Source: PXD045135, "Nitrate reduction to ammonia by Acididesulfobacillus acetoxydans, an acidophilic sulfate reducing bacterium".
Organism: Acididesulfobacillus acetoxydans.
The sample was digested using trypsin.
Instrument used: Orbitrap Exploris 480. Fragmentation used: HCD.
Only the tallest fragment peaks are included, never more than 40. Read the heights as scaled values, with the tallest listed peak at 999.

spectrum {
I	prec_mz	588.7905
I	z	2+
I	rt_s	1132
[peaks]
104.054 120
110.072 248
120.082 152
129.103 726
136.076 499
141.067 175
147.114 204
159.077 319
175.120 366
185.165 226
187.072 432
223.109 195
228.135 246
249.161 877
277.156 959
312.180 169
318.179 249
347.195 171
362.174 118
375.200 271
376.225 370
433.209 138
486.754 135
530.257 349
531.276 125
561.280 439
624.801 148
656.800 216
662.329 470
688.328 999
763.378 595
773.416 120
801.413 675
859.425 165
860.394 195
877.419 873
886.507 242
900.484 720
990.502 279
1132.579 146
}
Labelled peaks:
m/z 175.120: y1 +R
m/z 375.200: y3 +AE
m/z 561.280: y4 +W
m/z 662.329: y5 +T
m/z 763.378: y6 +T
m/z 877.419: y7 +N
m/z 990.502: y8 +L
m/z 187.072: b2 +GE
m/z 860.394: y7-NH3
m/z 486.754: y8-H2O^2
m/z 159.077: a2
Call: GELNTTWAER
Confidence: near certain, 99%
Alternative assignments: nothing close
PTMs: none; Elemental formula: C50H77N15O18; Protein match: CO dehydrogenase flavoprotein-like, FAD-binding, subdomain 2 (DEACI_0106, A0A8S0VVH4); Position in protein: 311-320; Neutral mass: 1175.566 Da; Residues whose order the peaks leave open: G1-E2, A8-E9